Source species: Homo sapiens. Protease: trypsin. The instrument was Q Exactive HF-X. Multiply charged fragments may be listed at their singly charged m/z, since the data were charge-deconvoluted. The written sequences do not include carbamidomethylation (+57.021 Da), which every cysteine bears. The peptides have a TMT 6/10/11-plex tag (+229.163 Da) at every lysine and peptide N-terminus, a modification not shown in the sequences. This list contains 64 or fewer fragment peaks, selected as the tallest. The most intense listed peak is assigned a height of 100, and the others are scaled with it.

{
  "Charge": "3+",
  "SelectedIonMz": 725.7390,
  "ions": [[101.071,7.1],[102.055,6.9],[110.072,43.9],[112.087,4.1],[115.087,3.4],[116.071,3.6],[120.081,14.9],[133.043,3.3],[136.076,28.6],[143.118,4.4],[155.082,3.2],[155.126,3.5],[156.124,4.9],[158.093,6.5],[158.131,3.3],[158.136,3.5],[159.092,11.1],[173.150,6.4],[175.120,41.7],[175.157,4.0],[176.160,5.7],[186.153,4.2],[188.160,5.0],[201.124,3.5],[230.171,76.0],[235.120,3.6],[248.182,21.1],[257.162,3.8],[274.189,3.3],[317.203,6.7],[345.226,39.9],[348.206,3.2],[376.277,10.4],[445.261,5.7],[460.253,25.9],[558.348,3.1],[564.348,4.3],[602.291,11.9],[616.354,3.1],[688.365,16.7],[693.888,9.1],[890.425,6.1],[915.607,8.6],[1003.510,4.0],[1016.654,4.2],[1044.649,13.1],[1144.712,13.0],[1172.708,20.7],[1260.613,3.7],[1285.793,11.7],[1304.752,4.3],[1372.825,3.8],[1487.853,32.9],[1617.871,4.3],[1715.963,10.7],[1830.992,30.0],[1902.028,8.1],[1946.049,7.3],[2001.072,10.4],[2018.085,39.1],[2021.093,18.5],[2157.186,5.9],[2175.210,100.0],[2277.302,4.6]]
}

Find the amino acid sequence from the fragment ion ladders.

Precursor: m/z 725.7390; charge: 3+; neutral mass: 2174.195 Da.

y series | from C-terminus | start H2O + H+ (19.018):
y1 175.120: +156.102 = R
y2 274.189: +99.069 = V
y3 345.226: +71.037 = A
y4 460.253: +115.027 = D
y6 688.365: +228.112 = a gap, perhaps D + L/I, or E + V, or M + P
y8 890.425: +202.060 = a gap, perhaps A + M, or D + S
y9 1003.510: +113.085 = L/I
y11 1260.613: +257.103 = a gap, perhaps A + W, or C(+57.02) + P, or E + Q
y12 1617.871: +357.258 = K(+229.16)
Subtract the last y ion from the whole peptide (MH+): 557.33 = an unresolved gap

The b-ion series, read from the N-terminus, with a start of 1.007 (one proton):
b1 317.203: +316.196 = S with the terminal +229.16
b2 445.261: +128.058 = Q
b3 558.348: +113.087 = L/I
b4 915.607: +357.259 = K(+229.16)
b5 1044.649: +129.042 = E
b6 1172.708: +128.059 = Q
b7 1285.793: +113.085 = L/I
b8 1372.825: +87.032 = S
b9 1487.853: +115.028 = D
b11 1715.963: +228.110 = a gap, perhaps D + L/I, or E + V, or M + P
b12 1830.992: +115.029 = D
b13 1902.028: +71.036 = A
(MH+ - H2O) less the final b ion: 255.16 = a gap, perhaps R + V

Sequence with mass gaps: SQLKEQLSD(228.110 Da)DAVR. L stands for leucine or isoleucine, which have the same mass.

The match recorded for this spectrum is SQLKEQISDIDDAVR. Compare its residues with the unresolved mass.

228.110 = ID (calculated 228.111)
Calculated mass 2174.195 Da; observed 2174.195 Da.

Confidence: 99%
Interpreted peaks: y1 175.120; y2 274.189; y3 345.226; y4 460.253; y6 688.365; y8 890.425; y9 1003.510; y11 1260.613; y12 1617.871; b1 317.203; b2 445.261; b3 558.348; b4 915.607; b5 1044.649; b6 1172.708; b7 1285.793; b8 1372.825; b9 1487.853; b11 1715.963; b12 1830.992; b13 1902.028; y1-NH3 158.093; y2-NH3 257.162; a5 1016.654; a6 1144.712; p 2175.210; imm Q 101.071; imm E 102.055; imm R-NH3 112.087; intact tag 230.171